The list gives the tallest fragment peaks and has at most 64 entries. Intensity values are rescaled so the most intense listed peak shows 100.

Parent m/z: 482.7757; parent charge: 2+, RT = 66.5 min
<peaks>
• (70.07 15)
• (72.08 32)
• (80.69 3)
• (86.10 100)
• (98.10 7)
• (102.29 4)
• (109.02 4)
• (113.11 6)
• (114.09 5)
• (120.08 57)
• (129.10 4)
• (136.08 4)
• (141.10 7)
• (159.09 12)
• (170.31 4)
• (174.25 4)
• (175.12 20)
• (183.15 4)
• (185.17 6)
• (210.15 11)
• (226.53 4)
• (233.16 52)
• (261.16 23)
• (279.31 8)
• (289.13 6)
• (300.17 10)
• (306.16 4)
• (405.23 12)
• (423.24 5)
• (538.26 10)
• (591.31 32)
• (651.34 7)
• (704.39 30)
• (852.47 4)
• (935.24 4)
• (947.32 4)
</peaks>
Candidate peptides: {"LFIWVMR": 0.70, "LFLWVMR": 0.30}
The sequence fits with Ile and with Leu.
Precursor neutral mass: 963.537 Da
Peak annotations (first sequence): 72.08 (V immonium) | 86.10 (L/I immonium) | 120.08 (F immonium) | 159.09 (W immonium) | 175.12 (y1+) | 233.16 (a2+) | 261.16 (b2+) | 289.13 (y2-NH3+) | 300.17 (int. IW) | 306.16 (y2+) | 405.23 (y3+) | 591.31 (y4+) | 704.39 (y5+)

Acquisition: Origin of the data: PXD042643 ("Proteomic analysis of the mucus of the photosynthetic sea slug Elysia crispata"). Organism(s): Elysia crispata. Sample conditions: material: mucus; time: adult. Digested with trypsin. The peptide ions were fragmented by HCD; the mass spectrometer was Q Exactive.